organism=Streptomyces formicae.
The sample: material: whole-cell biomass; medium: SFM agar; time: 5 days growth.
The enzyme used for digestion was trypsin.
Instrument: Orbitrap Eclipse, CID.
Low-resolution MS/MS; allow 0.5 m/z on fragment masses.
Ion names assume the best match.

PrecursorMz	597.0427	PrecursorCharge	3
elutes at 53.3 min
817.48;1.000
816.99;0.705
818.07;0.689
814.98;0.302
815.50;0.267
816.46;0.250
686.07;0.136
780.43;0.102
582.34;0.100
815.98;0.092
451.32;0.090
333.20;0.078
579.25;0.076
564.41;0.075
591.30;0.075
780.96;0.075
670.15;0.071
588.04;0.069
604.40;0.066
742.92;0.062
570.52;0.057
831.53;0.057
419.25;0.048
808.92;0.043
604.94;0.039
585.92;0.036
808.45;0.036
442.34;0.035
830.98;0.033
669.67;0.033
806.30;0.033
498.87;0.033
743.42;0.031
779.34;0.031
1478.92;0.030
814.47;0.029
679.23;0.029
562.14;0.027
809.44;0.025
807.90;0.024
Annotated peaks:
y1 451.32
y2^2+ 442.34
y3^2+ 498.87
y5^2+ 604.40
y6^2+ 686.07
b1 419.25
b2 582.34
b3 679.23
b6^2+ 670.15
b2-H2O 564.41
parent-H2O^3+ 591.30
Candidate peptides:
1. [TMTpro]-NYPNIK[TMTpro]K[TMTpro], probability 90%
Mods: a TMTpro tag on the N-terminus, a TMTpro tag on K6 and a TMTpro tag on K7
Calculated monoisotopic mass: 1788.1079 Da
Precursor error: -0.9 ppm
Bond coverage: 6 of 6
Residues the ladder does not order: none